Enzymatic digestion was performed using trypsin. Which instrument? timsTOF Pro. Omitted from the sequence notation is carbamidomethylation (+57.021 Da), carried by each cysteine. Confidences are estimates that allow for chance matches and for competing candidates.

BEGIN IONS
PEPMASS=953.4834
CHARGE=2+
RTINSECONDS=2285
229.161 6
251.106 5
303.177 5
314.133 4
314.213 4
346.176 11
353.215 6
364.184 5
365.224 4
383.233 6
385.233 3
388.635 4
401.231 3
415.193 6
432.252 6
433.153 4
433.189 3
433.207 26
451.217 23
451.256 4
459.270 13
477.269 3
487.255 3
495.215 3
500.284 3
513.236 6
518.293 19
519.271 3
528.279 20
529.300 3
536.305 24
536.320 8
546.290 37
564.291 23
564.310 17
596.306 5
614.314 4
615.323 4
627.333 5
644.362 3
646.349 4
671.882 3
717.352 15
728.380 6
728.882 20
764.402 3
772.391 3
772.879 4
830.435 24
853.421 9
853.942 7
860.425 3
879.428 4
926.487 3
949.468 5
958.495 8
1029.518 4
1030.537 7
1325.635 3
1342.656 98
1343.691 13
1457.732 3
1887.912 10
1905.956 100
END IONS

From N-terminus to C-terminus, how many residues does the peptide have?
17 amino acid residues.

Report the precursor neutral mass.
Computed: 1904.952 Da. Method: (m/z − 1.00728) × 2.

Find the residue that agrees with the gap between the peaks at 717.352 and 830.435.
Delta = 113.083; match: leucine or isoleucine (L/I) (residue mass 113.084).

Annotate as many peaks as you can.
* 303.177 = y2 +QR
* 459.270 = y4 +GV
* 717.352 = y6 +EE
* 830.435 = y7 +I
* 958.495 = y8 +Q
* 1029.518 = y9 +A
* 1342.656 = y12 +PTD
* 728.380 = y13++ +L
* 853.421 = y15++ +YS
* 364.184 = b3 +LSY
* 451.217 = b4 +S
* 1325.635 = y12-NH3
* 346.176 = b3-H2O
* 433.207 = b4-H2O
* 546.290 = b5-H2O
* 1905.956 = precursor
* 314.133 = internal PTD

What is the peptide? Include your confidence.
LSYSLPTDAQIEEGVQR
Confidence: 0.99